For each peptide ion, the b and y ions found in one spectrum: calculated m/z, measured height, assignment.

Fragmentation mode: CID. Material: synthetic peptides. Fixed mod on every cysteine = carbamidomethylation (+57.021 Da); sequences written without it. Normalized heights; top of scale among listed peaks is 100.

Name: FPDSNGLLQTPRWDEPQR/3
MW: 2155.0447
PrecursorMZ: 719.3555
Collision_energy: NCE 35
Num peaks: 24
245.128 5 b2
360.155 8 b3
400.230 21 y3
447.187 5 b4
529.273 37 y4
542.270 6 y8^2
561.230 5 b5
592.794 13 y9^2
644.300 3 y5
656.823 17 y10^2
713.365 35 y11^2
731.336 3 b7
769.907 13 y12^2
798.418 46 y13^2
814.397 29 b14^2
830.379 2 y6
844.420 6 b8
855.440 27 y14^2
878.918 11 b15^2
898.956 65 y15^2
956.469 100 y16^2
972.479 6 b9
991.474 2 b17^2
1004.995 22 y17^2

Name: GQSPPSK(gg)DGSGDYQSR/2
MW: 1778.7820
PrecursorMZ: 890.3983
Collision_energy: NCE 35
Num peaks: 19
390.210 1 y3
553.273 8 y4
554.257 1 b6
668.300 1 y5
705.816 3 y12^2
725.321 3 y6
754.342 100 y13^2
796.395 3 b7
797.858 29 y14^2
812.353 2 y7
869.375 10 y8
911.422 4 b8
984.402 7 y9
1055.475 1 b10
1226.540 1 y10
1227.524 2 b12
1410.624 3 y12
1507.677 3 y13
1518.646 1 b14

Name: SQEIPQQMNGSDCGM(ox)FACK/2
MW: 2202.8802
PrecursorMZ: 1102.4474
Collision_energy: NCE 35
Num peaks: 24
345.140 4 b3
378.181 1 y3
458.225 5 b4
525.249 3 y4
729.306 2 y6
811.394 2 b7
873.839 100 y15^2
889.336 9 y7
930.381 10 y16^2
942.435 5 b8
994.902 3 y17^2
1004.363 5 y8
1056.478 4 b9
1058.931 2 y18^2
1091.396 2 y9
1148.417 9 y10
1200.531 2 b11
1262.460 9 y11
1315.558 3 b12
1393.500 8 y12
1475.589 2 b13
1521.559 4 y13
1746.670 35 y15
1826.714 2 b16